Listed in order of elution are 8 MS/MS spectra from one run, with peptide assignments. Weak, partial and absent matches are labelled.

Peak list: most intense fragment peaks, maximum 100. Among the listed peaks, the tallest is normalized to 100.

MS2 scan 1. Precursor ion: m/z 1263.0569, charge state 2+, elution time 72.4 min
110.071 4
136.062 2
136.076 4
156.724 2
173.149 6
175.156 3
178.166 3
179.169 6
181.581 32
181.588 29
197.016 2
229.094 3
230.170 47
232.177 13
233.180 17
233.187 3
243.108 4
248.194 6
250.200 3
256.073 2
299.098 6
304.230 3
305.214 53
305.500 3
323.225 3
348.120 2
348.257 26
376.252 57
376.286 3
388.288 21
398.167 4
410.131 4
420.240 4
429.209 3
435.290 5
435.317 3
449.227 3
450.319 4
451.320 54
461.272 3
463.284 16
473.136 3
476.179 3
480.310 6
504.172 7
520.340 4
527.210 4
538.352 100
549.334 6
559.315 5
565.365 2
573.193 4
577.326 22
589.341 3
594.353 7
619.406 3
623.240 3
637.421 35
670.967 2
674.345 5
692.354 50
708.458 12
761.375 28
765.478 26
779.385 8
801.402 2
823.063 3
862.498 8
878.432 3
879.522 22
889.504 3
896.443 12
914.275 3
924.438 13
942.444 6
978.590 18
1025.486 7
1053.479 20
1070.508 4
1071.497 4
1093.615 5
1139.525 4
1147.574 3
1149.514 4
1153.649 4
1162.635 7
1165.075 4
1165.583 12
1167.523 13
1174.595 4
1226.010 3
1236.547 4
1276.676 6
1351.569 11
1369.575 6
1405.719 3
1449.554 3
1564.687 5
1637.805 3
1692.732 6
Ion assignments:
m/z 451.320: y1
m/z 538.352: y2
m/z 637.421: y3
m/z 708.458: y4
m/z 765.478: y5
m/z 879.522: y6
m/z 978.590: y7
m/z 1093.615: y8
m/z 376.252: b1
m/z 463.284: b2
m/z 577.326: b3
m/z 692.354: b4
m/z 520.340: y2-H2O
m/z 619.406: y3-H2O
m/z 862.498: y6-NH3
m/z 1162.635: y9-H3PO4
m/z 1276.676: y10-H3PO4
m/z 1405.719: y11-H3PO4
m/z 559.315: b3-H2O
m/z 674.345: b4-H2O
m/z 761.375: b5-H3PO4
m/z 924.438: b6-H3PO4
m/z 1053.479: b7-H3PO4
m/z 1167.523: b8-H3PO4
m/z 1449.554: b10-H3PO4
m/z 348.257: a1
m/z 435.290: a2
m/z 549.334: a3
m/z 243.108: internal NGA
m/z 136.076: imm. Y
m/z 305.214: cleaved tag
Leading candidate: (tmtpro)-ASNDS(ph)YENS(ph)DVNGAVSK(tmtpro)
Assignment confidence: 99%

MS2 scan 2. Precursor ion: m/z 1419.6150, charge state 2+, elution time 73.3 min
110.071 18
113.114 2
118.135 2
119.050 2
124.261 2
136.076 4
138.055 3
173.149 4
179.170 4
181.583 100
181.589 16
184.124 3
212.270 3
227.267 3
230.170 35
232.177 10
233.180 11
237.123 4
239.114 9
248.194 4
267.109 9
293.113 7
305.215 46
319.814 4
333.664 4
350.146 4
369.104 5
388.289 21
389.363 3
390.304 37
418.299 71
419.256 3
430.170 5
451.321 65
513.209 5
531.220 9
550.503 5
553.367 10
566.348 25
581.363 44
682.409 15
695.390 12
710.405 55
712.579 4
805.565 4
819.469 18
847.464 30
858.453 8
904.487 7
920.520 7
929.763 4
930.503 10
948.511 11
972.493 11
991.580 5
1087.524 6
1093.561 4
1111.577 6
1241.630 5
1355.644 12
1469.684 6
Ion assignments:
m/z 451.321: y1
m/z 566.348: y2
m/z 695.390: y3
m/z 858.453: y4
m/z 972.493: y5
m/z 1087.524: y6
m/z 418.299: b1
m/z 581.363: b2
m/z 710.405: b3
m/z 847.464: b4
m/z 948.511: b5
m/z 1111.577: b6
m/z 1355.644: b8
m/z 1469.684: b9
m/z 930.503: b5-H2O
m/z 1093.561: b6-H2O
m/z 390.304: a1
m/z 553.367: a2
m/z 682.409: a3
m/z 819.469: a4
m/z 920.520: a5
m/z 239.114: internal HT
m/z 267.109: internal EH
m/z 293.113: internal YE
m/z 430.170: internal YEH
m/z 531.220: internal YEHT
m/z 110.071: imm. H
m/z 136.076: imm. Y
m/z 305.215: cleaved tag
Leading candidate: (tmtpro)-LYEHTYEDNS(ph)DDNYEDK(tmtpro)
Assignment confidence: 99%

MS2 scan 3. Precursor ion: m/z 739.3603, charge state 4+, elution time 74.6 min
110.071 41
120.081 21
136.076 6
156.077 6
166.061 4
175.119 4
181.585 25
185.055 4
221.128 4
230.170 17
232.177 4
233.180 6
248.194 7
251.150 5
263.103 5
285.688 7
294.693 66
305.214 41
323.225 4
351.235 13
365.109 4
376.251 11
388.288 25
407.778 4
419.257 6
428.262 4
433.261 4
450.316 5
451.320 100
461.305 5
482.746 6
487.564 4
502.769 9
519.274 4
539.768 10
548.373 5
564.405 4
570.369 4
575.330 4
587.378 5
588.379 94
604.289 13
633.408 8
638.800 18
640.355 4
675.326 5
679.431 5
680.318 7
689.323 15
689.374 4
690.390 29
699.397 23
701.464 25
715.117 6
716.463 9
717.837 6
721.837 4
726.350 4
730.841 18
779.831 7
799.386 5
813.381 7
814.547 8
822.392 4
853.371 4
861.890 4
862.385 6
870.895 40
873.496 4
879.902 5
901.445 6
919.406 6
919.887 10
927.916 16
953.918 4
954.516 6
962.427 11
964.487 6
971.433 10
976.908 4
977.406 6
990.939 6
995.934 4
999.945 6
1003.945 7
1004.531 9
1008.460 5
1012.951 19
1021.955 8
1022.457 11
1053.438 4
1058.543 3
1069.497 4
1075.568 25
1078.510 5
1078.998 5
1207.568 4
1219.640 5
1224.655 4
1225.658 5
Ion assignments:
m/z 451.320: y1
m/z 588.379: y2
m/z 294.693: y2 2+
m/z 701.464: y3
m/z 351.235: y3 2+
m/z 814.547: y4
m/z 407.778: y4 2+
m/z 964.487: b5
m/z 482.746: b5 2+
m/z 539.768: b6 2+
m/z 1207.568: b7
m/z 604.289: b7 2+
m/z 919.887: b12 2+
m/z 976.908: b13 2+
m/z 570.369: y2-H2O
m/z 575.330: b2-NH3
m/z 689.374: b3-NH3
m/z 638.800: b8-H3PO4 2+
m/z 689.323: b9-H3PO4 2+
m/z 779.831: b10-H2O 2+
m/z 813.381: b11-H3PO4 2+
m/z 853.371: b11-H2O 2+
m/z 870.895: b12-H3PO4 2+
m/z 927.916: b13-H3PO4 2+
m/z 971.433: b14-H3PO4 2+
m/z 1021.955: b15-H3PO4 2+
m/z 251.150: internal IH
m/z 263.103: internal FD
m/z 110.071: imm. H
m/z 120.081: imm. F
m/z 305.214: cleaved tag
m/z 977.406: b13 2+ 13C
m/z 1022.457: b15-H3PO4 2+ 13C
Leading candidate: (tmtpro)-MRNEENES(ph)TTFDNSTLIHK(tmtpro)
Assignment confidence: 95%

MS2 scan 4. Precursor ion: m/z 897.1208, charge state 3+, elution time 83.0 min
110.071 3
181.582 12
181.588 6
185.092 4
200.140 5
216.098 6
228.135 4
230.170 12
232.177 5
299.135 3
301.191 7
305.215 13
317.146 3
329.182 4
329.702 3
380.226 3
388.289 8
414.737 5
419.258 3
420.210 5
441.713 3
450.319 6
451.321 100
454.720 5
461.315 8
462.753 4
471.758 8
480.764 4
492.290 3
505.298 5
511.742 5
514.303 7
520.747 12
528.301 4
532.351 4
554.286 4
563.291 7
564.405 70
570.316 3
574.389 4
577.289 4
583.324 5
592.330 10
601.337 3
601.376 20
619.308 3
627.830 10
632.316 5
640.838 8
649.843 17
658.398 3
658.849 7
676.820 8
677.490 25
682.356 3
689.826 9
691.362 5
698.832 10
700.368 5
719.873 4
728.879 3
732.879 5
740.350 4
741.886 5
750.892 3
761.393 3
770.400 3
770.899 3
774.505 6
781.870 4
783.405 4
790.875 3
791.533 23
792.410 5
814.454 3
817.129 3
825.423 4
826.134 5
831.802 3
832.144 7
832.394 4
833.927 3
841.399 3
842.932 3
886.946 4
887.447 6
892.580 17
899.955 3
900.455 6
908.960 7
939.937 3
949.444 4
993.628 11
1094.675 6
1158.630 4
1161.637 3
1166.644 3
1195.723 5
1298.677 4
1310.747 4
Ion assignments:
m/z 451.321: y1
m/z 564.405: y2
m/z 677.490: y3
m/z 791.533: y4
m/z 892.580: y5
m/z 993.628: y6
m/z 1094.675: y7
m/z 1195.723: y8
m/z 1310.747: y9
m/z 461.315: b1
m/z 532.351: b2
m/z 774.505: y4-NH3
m/z 601.376: b3-H3PO4
m/z 301.191: b3-H3PO4 2+
m/z 658.398: b4-H3PO4
m/z 329.702: b4-H3PO4 2+
m/z 420.210: b5-H3PO4 2+
m/z 520.747: b7-H3PO4 2+
m/z 577.289: b8-H3PO4 2+
m/z 698.832: b10-H3PO4 2+
m/z 200.140: internal NL-CO
m/z 216.098: internal TN
m/z 228.135: internal NL
m/z 299.135: internal TTN-H2O
m/z 317.146: internal TTN
m/z 329.182: internal TNL
m/z 305.215: cleaved tag
Leading candidate: (tmtpro)-RAS(ph)GT(ph)SNLQDTTTTNLIK(tmtpro)
Assignment confidence: 55%
Competing matches: (tmtpro)-RAS(ph)GTS(ph)NLQDTTTTNLIK(tmtpro) (confidence 40%)

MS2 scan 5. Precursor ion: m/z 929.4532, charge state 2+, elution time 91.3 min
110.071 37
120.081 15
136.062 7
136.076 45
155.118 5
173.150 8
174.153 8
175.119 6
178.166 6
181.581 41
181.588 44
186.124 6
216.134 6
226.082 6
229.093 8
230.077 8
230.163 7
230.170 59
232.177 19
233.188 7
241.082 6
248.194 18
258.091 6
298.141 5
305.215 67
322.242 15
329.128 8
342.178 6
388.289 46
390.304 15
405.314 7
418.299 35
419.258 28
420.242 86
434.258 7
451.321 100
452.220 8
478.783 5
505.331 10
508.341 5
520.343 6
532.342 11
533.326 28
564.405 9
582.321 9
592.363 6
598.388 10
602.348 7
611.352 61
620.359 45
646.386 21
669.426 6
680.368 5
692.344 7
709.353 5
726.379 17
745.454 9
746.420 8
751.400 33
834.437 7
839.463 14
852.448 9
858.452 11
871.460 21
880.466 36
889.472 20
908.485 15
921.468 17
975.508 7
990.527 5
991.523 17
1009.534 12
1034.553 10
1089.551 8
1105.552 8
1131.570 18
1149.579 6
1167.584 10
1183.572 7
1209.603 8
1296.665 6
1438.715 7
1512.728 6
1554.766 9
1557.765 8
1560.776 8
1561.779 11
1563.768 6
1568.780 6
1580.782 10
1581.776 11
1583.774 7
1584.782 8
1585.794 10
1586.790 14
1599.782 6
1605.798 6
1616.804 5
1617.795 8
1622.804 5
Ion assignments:
m/z 451.321: y1
m/z 611.352: y2
m/z 726.379: y3
m/z 839.463: y4
m/z 420.242: b1
m/z 533.326: b2
m/z 620.359: b3
m/z 751.400: b4
m/z 852.448: b5
m/z 709.353: y3-NH3
m/z 908.485: y5-H3PO4
m/z 1009.534: y6-H3PO4
m/z 602.348: b3-H2O
m/z 834.437: b5-H2O
m/z 921.468: b6-H3PO4
m/z 1034.553: b7-H3PO4
m/z 1149.579: b8-H3PO4
m/z 505.331: a2
m/z 592.363: a3
m/z 880.466: parent-H3PO4 2+
m/z 305.215: cleaved tag
Leading candidate: (tmtpro)-DLSMTS(ph)LDC(cam)K(tmtpro)
Assignment confidence: 98%

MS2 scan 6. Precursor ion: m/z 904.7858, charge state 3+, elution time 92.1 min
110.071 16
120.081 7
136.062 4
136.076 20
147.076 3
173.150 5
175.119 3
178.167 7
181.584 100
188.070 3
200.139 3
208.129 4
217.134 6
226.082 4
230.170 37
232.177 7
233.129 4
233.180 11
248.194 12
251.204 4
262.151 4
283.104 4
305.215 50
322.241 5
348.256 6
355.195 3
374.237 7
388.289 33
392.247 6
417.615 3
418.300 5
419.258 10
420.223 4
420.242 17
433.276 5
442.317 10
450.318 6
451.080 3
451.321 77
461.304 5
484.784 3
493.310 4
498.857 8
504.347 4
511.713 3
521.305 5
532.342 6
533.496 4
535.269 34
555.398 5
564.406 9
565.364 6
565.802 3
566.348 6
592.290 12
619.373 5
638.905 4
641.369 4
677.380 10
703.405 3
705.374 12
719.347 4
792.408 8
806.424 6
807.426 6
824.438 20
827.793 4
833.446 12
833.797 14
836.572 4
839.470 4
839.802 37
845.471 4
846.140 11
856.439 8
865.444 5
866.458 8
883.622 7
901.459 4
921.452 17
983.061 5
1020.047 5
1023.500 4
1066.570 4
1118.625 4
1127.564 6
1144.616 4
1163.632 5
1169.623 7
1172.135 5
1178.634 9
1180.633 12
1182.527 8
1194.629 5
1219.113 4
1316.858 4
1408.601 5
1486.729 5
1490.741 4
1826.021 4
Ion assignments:
m/z 451.321: y1
m/z 883.622: y2
m/z 442.317: y2 2+
m/z 498.857: y3 2+
m/z 555.398: y4 2+
m/z 638.905: y5 2+
m/z 420.242: b1
m/z 535.269: b2
m/z 592.290: b3
m/z 705.374: b4
m/z 806.424: b5
m/z 921.452: b6
m/z 1182.527: b8
m/z 392.247: a1
m/z 677.380: a4
m/z 305.215: cleaved tag
Leading candidate: (tmtpro)-DDGLTDTC(cam)SS(ph)S(ph)ILK(tmtpro)K(tmtpro)
Assignment confidence: 50%
Competing matches: (tmtpro)-DDGLTDTC(cam)S(ph)SS(ph)ILK(tmtpro)K(tmtpro) (confidence 25%); (tmtpro)-DDGLTDTC(cam)S(ph)S(ph)SILK(tmtpro)K(tmtpro) (confidence 15%)

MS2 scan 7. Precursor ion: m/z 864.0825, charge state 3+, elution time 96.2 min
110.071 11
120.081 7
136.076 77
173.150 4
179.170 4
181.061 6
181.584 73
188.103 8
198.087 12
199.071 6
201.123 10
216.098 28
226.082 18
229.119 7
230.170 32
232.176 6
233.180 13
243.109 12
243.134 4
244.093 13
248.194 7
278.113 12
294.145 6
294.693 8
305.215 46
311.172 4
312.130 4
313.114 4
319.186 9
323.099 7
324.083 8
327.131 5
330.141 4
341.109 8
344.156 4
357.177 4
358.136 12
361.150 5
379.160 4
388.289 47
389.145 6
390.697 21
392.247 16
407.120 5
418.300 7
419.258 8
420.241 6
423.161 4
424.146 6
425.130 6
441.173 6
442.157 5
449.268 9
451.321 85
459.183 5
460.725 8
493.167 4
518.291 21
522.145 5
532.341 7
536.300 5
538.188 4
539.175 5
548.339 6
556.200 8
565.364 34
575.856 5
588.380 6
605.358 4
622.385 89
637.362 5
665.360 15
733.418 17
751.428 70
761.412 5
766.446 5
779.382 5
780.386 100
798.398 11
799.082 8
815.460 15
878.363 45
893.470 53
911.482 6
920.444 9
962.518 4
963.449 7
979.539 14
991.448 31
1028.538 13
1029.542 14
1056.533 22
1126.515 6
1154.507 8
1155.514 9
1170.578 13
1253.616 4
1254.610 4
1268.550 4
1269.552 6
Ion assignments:
m/z 451.321: y1
m/z 565.364: y2
m/z 622.385: y3
m/z 751.428: y4
m/z 979.539: y6
m/z 392.247: b1
m/z 449.268: b2
m/z 878.363: b5
m/z 991.448: b6
m/z 1154.507: b7
m/z 1268.550: b8
m/z 548.339: y2-NH3
m/z 605.358: y3-NH3
m/z 733.418: y4-H2O
m/z 962.518: y6-NH3
m/z 518.291: b3-H3PO4
m/z 665.360: b4-H3PO4
m/z 780.386: b5-H3PO4
m/z 893.470: b6-H3PO4
m/z 1056.533: b7-H3PO4
m/z 1170.578: b8-H3PO4
m/z 963.449: a6
m/z 1126.515: a7
m/z 188.103: internal NT-CO
m/z 198.087: internal NT-H2O
m/z 201.123: internal DL-CO
m/z 216.098: internal NT
m/z 229.119: internal DL
m/z 243.109: internal NQ
m/z 243.134: internal IE
m/z 244.093: internal QD
m/z 278.113: internal YN
m/z 312.130: internal NTN-H2O
m/z 330.141: internal NTN
m/z 344.156: internal TNQ
m/z 357.177: internal QDI
m/z 358.136: internal NQD
m/z 361.150: internal YNT-H2O
m/z 379.160: internal YNT
m/z 459.183: internal TNQD
m/z 120.081: imm. F
m/z 136.076: imm. Y
m/z 305.215: cleaved tag
m/z 1155.514: b7 13C
m/z 1269.552: b8 13C
Leading candidate: (tmtpro)-SGS(ph)FDLYNTNQDIEGNK(tmtpro)
Assignment confidence: 99%

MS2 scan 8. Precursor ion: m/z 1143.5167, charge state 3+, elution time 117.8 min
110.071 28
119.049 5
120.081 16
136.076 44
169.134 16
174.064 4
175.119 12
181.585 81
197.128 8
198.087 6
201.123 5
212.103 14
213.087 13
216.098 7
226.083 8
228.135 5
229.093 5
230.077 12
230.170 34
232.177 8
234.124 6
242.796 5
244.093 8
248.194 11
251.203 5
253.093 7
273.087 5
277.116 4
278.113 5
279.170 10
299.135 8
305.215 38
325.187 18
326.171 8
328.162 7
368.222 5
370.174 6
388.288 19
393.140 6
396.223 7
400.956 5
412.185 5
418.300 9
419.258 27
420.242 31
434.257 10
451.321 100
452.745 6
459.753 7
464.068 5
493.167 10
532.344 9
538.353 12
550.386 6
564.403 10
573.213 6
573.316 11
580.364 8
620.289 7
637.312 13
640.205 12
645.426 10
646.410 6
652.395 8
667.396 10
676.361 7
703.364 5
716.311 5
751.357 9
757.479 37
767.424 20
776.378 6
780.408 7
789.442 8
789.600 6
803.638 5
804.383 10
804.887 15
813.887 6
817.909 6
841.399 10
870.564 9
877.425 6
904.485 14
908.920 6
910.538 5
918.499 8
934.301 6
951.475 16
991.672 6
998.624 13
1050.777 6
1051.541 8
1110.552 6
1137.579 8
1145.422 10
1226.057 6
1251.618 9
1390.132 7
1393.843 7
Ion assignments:
m/z 175.119: y1
m/z 637.312: y5
m/z 751.357: y6
m/z 951.475: y8
m/z 1137.579: y10
m/z 1251.618: y11
m/z 420.242: b1
m/z 918.499: b5
m/z 459.753: b5 2+
m/z 573.316: b7 2+
m/z 620.289: y5-NH3
m/z 804.383: b11-H3PO4 2+
m/z 120.081: imm. F
m/z 136.076: imm. Y
m/z 305.215: cleaved tag
m/z 804.887: b11-H3PO4 2+ 13C
Leading candidate: (tmtpro)-DRNVEINYDS(ph)DIDDENSVSINPSMFR
Assignment confidence: 65%
Competing matches: (tmtpro)-DRNVEINY(ph)DSDIDDENSVSINPSMFR (confidence 20%)

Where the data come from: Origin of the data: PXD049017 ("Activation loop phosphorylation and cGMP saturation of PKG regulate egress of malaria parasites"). The sample comes from Plasmodium falciparum 3D7. The study examines how stimulation loop phosphorylation (T695) and cGMP binding regulate the Plasmodium falciparum cGMP-dependent protein kinase PKG during egress. Schizonts from a PKG-GFP control line and rapamycin-treated T695A and T695E mutant lines were synchronised with compound 2, released for 15 minutes, and profiled by TMTpro 18-plex phosphoproteomics. All conditions are mixed in each run. Recorded for this sample: strain: 3D7; material: schizonts; treatment: compound 2 for 2 h then washout for 15 min; extract: phosphopeptides (SMOAC TiO2 and Fe-NTA), high pH reversed-phase fraction; tmt mix: PKG-GFP control, pkg T695A and pkg T695E lines (rapamycin treated), 3 biological x 2 technical replicates; fraction: 4. The digesting enzyme was trypsin. Acquisition details: instrument Orbitrap Eclipse, fragmentation HCD.